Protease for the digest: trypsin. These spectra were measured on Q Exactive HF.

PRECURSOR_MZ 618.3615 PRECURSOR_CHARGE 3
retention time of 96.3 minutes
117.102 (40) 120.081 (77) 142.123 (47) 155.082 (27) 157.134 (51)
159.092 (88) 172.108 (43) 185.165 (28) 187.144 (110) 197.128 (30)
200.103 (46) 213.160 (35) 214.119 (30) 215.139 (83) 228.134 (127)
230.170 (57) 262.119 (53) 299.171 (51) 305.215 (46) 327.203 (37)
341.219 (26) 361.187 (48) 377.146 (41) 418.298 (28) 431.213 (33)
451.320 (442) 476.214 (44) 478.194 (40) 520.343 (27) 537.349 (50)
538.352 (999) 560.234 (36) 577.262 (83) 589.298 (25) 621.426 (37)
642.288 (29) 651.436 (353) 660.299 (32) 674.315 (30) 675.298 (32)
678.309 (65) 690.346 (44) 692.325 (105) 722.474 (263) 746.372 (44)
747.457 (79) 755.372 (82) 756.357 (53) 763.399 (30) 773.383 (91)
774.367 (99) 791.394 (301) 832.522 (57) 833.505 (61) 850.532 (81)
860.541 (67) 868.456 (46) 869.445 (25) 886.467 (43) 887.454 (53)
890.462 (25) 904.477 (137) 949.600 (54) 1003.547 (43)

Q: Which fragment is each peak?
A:
451.32,y1 +K(tmtpro)
538.35,y2 +S
651.44,y3 +L
722.47,y4 +A
850.53,y5 +Q
949.60,y6 +V
215.14,b2 +LT
431.21,b4 +TD
692.33,b6 +FN
791.39,b7 +V
904.48,b8 +I
1003.55,b9 +V
520.34,y2-H2O
832.52,y5-H2O
833.51,y5-NH3
197.13,b2-H2O
674.32,b6-H2O
675.30,b6-NH3
773.38,b7-H2O
774.37,b7-NH3
886.47,b8-H2O
887.45,b8-NH3
187.14,a2
763.40,a7
172.11,internal QA-CO
185.17,internal VI-CO
200.10,internal QA
213.16,internal VI
214.12,internal NV
228.13,internal VQ
262.12,internal FN
299.17,internal VQA
327.20,internal NVI
341.22,internal IVQ
361.19,internal FNV
377.15,internal DFN
476.21,internal DFNV
478.19,internal TDFN
120.08,immonium F
305.22,tag ion

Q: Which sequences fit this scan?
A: LTTDFNVIVQALSK(tmtpro)
P(correct): 0.99
Competing matches: none in contention

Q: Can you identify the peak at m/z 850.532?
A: For m/z 850.532, the assignment is y5: the last 5 residues (QALSK), charge 1+.

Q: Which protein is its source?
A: Lupus La protein homolog (Ssb, P38656), residues 61 to 74 (not unique: other genes encoding it, 1).